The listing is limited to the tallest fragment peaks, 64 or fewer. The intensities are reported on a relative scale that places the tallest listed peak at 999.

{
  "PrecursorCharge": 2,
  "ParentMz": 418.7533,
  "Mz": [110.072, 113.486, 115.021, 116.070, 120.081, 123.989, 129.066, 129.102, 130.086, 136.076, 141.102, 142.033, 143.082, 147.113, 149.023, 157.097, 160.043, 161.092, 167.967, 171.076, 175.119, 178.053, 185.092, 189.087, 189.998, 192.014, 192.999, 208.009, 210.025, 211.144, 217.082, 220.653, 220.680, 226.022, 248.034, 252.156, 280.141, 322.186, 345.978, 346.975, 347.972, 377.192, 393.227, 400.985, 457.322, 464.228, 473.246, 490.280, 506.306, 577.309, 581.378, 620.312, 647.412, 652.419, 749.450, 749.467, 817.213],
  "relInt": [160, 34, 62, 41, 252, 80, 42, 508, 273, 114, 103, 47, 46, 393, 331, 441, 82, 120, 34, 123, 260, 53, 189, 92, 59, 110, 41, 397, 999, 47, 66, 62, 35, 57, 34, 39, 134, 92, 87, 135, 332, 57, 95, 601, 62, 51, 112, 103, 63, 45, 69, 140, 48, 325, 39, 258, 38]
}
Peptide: SPAAHIIK - confident, 99%
PTMs: none
Molecular formula: C38H65N11O10
Share of listed intensity explained: 37%
Backbone bonds with an ion: 6 of 7
Ions assigned: 110.07 imm H | 129.10 y1-H2O+ | 130.09 y1-NH3+ | 147.11 y1+ | 157.10 a2+ | 185.09 b2+ | 280.14 int(AAH) | 322.19 int(AHI) | 377.19 int(PAAH) | 393.23 int(AAHI) | 464.23 b5+ | 490.28 int(PAAHI) | 577.31 b6+ | 581.38 y5+ | 652.42 y6+ | 749.47 y7+

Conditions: enzyme=trypsin. Spectrometer: Orbitrap Fusion. Fragment m/z values are singly charged equivalents where a charge could be assigned, and as recorded otherwise.